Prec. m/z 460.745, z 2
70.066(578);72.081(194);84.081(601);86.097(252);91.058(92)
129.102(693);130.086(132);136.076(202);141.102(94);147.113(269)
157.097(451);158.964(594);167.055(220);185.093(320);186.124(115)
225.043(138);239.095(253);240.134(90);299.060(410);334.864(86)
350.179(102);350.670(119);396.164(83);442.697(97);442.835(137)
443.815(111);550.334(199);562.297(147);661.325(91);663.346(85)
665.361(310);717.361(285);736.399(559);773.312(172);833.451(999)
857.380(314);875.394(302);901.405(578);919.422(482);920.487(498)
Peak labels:
147.11  y1 +K
562.30  y5
663.35  y6 +T
717.36  b6
129.10  y1-H2O
130.09  y1-NH3
186.12  y2-H2O
240.13  b2-H2O
350.18  b6-H2O^2
350.67  b6-NH3^2
920.49  precursor
70.07  imm P
84.08  imm K-NH3
Candidate sequences:
1. EKTPNFGK - 99%
Modified residues: none
Molecular formula: C41H65N11O13
Bond coverage: 4 of 7
Protein: 50S ribosomal protein L3 (rpl3p, A0A060HGI5)
Position in protein: 62-69
Neutral mass: 919.475 Da
Order not shown by the fragments: E1-K2, P4-F6

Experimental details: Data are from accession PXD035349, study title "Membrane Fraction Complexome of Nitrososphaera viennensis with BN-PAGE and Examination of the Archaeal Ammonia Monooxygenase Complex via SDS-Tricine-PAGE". Sample from Nitrososphaera viennensis EN76. The sample: strain: EN76; material: membrane fraction; medium: freshwater medium with ammonium chloride and pyruvate; setting: continuous bioreactor culture; extract: n-dodecyl-beta-D-maltoside solubilised membrane proteins, gel bands. The enzyme used for digestion was trypsin. Spectrometer: Q Exactive HF. Fragments with a clear isotope pattern were recalculated as singly charged ions.